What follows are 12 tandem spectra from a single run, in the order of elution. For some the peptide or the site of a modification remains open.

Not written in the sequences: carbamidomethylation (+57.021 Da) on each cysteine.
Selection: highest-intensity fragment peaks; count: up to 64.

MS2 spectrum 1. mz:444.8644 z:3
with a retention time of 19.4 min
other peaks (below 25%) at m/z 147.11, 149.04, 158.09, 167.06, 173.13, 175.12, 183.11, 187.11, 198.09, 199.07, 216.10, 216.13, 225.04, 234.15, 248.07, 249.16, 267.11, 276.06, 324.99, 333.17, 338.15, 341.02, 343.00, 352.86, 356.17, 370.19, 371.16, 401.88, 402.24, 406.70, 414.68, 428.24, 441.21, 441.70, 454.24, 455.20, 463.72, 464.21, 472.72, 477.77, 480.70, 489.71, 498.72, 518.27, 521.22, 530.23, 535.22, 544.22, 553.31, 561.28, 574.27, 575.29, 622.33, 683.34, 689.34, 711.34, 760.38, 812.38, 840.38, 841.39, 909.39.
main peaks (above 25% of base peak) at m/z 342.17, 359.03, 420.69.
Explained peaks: none made
Peptide: unidentified
Precursor neutral mass: 1331.571 Da

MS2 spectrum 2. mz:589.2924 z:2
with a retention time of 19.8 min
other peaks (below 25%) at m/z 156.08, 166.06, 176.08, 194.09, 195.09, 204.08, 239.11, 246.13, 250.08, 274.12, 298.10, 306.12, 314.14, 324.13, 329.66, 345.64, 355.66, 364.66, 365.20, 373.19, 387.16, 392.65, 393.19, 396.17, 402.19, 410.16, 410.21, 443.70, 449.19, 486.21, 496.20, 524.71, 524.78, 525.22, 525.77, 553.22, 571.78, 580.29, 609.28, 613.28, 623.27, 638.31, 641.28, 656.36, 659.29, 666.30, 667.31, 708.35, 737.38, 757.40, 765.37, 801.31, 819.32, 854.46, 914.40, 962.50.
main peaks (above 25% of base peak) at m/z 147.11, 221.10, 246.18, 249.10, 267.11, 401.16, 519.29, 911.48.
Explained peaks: none made
Peptide: not identified
Precursor neutral mass: 1176.570 Da

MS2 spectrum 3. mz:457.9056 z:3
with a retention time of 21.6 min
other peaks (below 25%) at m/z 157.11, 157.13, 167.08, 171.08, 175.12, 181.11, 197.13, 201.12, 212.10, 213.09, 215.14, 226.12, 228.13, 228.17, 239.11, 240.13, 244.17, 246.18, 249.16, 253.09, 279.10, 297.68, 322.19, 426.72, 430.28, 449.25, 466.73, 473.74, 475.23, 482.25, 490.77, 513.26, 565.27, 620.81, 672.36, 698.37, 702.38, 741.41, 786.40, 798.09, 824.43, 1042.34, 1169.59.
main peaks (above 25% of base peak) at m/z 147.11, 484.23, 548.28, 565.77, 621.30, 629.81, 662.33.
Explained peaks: 147.11 [y1], 824.43 [y6], 490.77 [y7^2+], 629.81 [y9^2+], 548.28 [b4], 449.25 [y3-NH3], 482.25 [y7-NH3^2+], 620.81 [y9-H2O^2+], 621.30 [y9-NH3^2+], 249.16 [a2]
Peptide: IYDREQTRYK
Reliability: tentative, 60%
Other contenders: none
Precursor neutral mass: 1370.695 Da

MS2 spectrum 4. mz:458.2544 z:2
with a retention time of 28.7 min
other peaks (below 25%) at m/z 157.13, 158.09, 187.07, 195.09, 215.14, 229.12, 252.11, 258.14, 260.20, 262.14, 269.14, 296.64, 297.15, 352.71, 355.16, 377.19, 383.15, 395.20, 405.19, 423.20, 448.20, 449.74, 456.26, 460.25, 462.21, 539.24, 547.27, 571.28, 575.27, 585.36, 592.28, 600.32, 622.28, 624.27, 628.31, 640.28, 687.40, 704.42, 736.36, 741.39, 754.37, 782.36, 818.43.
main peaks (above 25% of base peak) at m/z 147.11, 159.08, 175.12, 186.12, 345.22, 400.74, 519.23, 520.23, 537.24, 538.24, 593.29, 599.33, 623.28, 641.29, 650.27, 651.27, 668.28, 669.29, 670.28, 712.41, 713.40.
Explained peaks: 175.12 [y1], 345.22 [y3], 460.25 [y4], 400.74 [y7^2+], 187.07 [b2], 456.26 [b4], 571.28 [b5], 628.31 [b6], 741.39 [b7], 158.09 [y1-NH3], 599.33 [y5-NH3], 712.41 [y6-NH3], 159.08 [a2], 713.40 [a7], 449.74 [prec-NH3^2+]
Peptide: DAIRDGLR
Reliability: good, 90%
Other contenders: none
Theoretical neutral mass: 914.4934 Da
Precursor neutral mass: 914.494 Da
Order not shown by the fragments: I3-R4
Further peaks fit a co-eluting peptide: VGTLVGEDK/2 at m/z 459.25, with 147.11 [y1], 258.14 [b3], 262.14 [y2], 448.20 [y4], 547.27 [y5], 818.43 [y8]

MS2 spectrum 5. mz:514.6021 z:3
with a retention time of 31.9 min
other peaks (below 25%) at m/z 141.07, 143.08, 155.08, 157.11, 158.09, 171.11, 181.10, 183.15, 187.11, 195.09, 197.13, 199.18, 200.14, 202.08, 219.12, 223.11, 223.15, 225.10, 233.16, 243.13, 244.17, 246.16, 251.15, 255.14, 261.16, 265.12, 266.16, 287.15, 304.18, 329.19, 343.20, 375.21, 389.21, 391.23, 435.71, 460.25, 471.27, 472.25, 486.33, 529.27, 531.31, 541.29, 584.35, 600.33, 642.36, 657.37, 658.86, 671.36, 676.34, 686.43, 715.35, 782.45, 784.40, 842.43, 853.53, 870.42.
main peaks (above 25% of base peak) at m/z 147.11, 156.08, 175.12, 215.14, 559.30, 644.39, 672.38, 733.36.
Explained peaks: none made
Peptide: none found
Precursor neutral mass: 1540.784 Da

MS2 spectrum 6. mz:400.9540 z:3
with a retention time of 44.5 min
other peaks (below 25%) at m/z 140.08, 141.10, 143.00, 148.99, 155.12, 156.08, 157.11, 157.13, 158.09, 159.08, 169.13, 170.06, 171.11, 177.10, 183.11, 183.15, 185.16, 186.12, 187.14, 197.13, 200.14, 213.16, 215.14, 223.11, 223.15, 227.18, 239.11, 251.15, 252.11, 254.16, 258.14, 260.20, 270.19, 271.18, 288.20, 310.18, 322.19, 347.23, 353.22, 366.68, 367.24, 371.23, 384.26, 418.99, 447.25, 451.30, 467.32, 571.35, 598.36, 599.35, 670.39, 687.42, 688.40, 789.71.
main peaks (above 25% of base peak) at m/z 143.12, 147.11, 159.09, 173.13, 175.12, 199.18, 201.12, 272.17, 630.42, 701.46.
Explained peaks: none made
Peptide: unknown
Precursor neutral mass: 1199.840 Da

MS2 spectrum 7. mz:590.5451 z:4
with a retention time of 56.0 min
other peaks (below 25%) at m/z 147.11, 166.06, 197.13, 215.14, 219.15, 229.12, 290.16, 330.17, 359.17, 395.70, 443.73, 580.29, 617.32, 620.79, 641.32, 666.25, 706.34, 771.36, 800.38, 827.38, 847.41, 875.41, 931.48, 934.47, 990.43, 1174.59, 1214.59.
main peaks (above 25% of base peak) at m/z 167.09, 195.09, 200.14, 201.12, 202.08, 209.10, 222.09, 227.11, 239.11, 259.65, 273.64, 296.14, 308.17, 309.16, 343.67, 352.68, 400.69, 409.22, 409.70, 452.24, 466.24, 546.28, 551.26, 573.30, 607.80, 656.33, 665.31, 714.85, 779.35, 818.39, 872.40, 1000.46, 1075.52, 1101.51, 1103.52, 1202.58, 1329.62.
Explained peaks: none made
Peptide: unassigned
Precursor neutral mass: 2358.151 Da

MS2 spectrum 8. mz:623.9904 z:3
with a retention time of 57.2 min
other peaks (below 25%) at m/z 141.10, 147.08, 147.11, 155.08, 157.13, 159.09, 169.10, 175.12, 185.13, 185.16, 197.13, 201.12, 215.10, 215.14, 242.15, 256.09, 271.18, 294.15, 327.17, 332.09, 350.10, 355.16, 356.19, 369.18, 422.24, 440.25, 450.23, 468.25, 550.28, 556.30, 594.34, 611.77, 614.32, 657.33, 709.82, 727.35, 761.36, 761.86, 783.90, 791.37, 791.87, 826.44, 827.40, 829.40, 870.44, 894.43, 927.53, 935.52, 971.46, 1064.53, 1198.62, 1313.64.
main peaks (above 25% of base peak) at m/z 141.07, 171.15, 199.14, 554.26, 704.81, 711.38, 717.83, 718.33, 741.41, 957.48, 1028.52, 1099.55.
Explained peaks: none made
Peptide: unassigned
Precursor neutral mass: 1868.949 Da

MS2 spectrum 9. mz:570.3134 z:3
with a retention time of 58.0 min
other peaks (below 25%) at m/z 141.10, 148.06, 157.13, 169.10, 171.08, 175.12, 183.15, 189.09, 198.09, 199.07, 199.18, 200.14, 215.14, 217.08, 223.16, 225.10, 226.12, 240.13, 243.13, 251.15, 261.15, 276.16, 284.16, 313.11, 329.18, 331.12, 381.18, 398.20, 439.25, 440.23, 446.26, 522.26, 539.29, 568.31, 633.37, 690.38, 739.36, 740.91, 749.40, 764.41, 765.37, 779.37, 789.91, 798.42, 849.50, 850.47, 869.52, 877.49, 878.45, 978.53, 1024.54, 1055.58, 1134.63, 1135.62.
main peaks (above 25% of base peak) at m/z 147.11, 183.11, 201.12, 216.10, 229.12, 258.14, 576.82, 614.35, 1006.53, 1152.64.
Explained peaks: none made
Peptide: unknown
Precursor neutral mass: 1707.918 Da

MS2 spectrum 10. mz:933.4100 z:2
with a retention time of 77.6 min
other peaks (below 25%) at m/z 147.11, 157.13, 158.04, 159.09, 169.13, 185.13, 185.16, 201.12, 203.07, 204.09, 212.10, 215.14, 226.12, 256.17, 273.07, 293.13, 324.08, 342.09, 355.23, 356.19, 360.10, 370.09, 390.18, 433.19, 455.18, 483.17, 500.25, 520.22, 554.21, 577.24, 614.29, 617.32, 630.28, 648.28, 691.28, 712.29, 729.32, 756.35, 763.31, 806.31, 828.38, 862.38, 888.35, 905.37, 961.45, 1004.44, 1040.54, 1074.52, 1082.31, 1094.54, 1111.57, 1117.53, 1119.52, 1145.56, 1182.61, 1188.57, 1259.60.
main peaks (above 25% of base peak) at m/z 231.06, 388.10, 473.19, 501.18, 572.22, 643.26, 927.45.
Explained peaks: none made
Peptide: no confident match
Precursor neutral mass: 1864.805 Da

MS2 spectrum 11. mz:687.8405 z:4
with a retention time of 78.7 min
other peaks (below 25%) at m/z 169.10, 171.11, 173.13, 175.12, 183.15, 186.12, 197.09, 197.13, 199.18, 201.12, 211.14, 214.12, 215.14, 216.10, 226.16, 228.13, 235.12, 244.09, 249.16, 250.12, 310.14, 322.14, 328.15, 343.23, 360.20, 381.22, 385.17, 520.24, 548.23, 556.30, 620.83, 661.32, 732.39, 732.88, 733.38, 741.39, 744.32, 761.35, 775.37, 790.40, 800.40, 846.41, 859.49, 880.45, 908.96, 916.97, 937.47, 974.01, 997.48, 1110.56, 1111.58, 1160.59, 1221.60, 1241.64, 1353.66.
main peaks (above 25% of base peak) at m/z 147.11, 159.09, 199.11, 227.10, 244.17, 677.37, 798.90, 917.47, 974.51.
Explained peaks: none made
Peptide: no confident match
Precursor neutral mass: 2747.333 Da

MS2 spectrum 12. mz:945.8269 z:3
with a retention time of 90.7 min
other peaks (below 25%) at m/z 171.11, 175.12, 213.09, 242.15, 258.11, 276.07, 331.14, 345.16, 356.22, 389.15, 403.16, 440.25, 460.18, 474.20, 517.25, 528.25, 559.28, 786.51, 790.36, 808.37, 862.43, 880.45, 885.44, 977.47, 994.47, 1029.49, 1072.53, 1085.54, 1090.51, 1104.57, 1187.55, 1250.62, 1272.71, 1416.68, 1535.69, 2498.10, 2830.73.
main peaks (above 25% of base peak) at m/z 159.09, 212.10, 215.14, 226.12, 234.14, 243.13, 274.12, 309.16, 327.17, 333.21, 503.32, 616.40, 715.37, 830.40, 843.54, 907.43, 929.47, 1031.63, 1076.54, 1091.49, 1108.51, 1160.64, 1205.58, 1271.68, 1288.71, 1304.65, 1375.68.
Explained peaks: 234.14 [y2], 333.21 [y3], 503.32 [y5], 616.40 [y6], 786.51 [y8], 843.54 [y9], 1031.63 [y11], 1160.64 [y12], 1288.71 [y13], 517.25 [b4], 808.37 [b7], 907.43 [b8], 994.47 [b9], 1108.51 [b10], 1205.58 [b11], 215.14 [y4-NH3^2+], 1271.68 [y13-NH3], 790.36 [b7-H2O], 1090.51 [b10-H2O], 1091.49 [b10-NH3], 1187.55 [b11-H2O], 1416.68 [b13-H2O], 171.11 [internal GI], 212.10 [internal NP], 226.12 [internal PQ], 242.15 [internal IQ], 258.11 [internal QE], 274.12 [internal IC], 276.07 [internal CD], 309.16 [internal PQT-H2O], 327.17 [internal PQT], 389.15 [internal ICD], 440.25 [internal PQTI]
Peptide: KICDFGSVSNPQTIQESTGGIIGLVSK
Reliability: firm, 99%
Other contenders: none
Theoretical neutral mass: 2834.4484 Da
Precursor neutral mass: 2834.459 Da
Order not shown by the fragments: K1-D4, F5-S7, Q12-I14, S17-T18, G20-I21, G23-L24, S26-K27

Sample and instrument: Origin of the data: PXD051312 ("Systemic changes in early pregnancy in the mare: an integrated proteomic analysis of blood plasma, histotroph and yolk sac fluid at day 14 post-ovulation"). Sample source (organism): Equus caballus. Peptides were generated by digestion with trypsin. Peptide fragmentation: HCD.